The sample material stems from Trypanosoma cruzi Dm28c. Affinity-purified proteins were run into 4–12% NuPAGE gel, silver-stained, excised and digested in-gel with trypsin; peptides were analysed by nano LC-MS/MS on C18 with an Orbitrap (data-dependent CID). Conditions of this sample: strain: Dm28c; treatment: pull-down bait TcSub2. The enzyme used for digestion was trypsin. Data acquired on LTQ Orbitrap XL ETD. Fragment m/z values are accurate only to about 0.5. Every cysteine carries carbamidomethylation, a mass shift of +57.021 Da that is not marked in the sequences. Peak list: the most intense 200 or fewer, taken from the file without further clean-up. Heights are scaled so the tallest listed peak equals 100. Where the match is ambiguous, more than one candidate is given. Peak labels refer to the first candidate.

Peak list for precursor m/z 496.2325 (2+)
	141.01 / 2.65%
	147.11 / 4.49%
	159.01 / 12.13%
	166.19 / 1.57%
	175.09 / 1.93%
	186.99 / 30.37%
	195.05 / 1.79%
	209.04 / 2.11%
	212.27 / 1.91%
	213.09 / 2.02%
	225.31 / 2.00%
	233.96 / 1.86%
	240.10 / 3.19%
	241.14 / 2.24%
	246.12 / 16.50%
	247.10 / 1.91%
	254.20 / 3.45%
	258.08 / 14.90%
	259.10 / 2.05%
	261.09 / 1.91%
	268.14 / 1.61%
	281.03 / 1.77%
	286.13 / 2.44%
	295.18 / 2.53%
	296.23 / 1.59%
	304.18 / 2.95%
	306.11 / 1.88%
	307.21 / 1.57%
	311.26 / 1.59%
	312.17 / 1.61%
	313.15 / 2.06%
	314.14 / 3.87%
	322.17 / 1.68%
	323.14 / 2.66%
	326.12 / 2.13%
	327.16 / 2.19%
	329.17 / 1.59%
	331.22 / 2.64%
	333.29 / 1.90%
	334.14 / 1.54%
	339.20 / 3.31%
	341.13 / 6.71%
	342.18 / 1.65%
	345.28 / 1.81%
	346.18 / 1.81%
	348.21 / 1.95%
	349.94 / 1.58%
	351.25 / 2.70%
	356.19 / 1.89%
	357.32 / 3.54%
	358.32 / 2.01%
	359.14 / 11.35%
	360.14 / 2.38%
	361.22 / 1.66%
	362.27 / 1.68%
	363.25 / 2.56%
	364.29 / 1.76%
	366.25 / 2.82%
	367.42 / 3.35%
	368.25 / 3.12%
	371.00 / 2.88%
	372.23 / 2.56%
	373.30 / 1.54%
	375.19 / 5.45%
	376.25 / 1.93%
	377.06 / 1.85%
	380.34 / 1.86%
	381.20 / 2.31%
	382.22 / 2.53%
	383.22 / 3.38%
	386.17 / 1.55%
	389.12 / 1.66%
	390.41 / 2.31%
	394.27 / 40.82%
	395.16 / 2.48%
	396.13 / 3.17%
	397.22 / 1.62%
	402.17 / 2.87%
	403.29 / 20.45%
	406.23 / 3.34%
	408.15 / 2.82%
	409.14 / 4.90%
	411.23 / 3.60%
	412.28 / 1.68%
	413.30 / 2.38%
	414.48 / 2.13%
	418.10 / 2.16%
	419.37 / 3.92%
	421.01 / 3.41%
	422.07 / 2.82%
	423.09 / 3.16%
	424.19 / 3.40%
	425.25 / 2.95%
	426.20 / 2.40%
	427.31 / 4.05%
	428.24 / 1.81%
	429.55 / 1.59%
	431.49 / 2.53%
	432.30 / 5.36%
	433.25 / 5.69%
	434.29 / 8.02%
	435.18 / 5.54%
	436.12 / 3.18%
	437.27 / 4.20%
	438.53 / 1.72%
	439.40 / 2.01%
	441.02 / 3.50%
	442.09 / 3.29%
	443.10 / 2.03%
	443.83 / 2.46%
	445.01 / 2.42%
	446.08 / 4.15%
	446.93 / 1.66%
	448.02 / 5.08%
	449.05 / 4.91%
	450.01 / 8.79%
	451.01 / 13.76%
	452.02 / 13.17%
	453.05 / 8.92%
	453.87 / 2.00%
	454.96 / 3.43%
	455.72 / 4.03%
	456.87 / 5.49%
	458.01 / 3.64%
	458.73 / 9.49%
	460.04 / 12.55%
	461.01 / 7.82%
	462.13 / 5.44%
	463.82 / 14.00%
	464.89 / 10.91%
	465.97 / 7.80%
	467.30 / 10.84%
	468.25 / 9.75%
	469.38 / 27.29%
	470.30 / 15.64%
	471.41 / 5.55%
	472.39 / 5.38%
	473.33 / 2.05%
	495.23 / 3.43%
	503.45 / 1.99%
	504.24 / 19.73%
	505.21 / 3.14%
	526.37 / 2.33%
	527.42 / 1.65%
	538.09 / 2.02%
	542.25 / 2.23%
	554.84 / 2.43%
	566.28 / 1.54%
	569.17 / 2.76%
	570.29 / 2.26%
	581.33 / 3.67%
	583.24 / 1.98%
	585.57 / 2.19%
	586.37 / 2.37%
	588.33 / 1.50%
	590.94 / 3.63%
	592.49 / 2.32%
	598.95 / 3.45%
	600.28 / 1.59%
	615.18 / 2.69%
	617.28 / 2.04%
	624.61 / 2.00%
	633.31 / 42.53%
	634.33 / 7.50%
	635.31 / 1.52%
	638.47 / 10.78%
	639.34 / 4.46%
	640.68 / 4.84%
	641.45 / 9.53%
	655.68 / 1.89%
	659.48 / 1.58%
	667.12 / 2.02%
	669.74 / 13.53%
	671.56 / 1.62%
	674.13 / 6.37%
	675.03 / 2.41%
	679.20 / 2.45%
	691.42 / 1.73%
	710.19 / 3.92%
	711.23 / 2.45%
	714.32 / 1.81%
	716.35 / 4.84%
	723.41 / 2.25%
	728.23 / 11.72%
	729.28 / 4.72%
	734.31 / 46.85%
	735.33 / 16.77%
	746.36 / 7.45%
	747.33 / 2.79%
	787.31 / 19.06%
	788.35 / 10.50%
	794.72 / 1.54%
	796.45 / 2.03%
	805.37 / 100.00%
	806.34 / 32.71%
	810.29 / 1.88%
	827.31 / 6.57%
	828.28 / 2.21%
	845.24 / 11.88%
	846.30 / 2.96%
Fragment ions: 147.11 y1, 159.01 a2, 186.99 b2, 240.10 b3-H2O, 246.12 y2, 258.08 b3, 341.13 b4-H2O, 359.14 b4, 360.14 b4+i, 375.19 y3, 376.25 y3+i, 394.27 y7-H2O^2, 403.29 y7^2, 504.24 y4, 505.21 y4+i, 617.28 b6, 633.31 y5, 634.33 y5+i, 716.35 y6-H2O, 728.23 b7-H2O, 729.28 b7-H2O+i, 734.31 y6, 735.33 y6+i, 787.31 y7-H2O, 805.37 y7, 806.34 y7+i, 827.31 b8-H2O, 828.28 b8-H2O+i, 845.24 b8, 846.30 b8+i
Likeliest peptide: GEATEEEVK, almost certain
Calculated monoisotopic mass: 990.4506 Da
Cleavages seen: 7 of 8
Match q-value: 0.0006
Residues the ladder does not order: G1-E2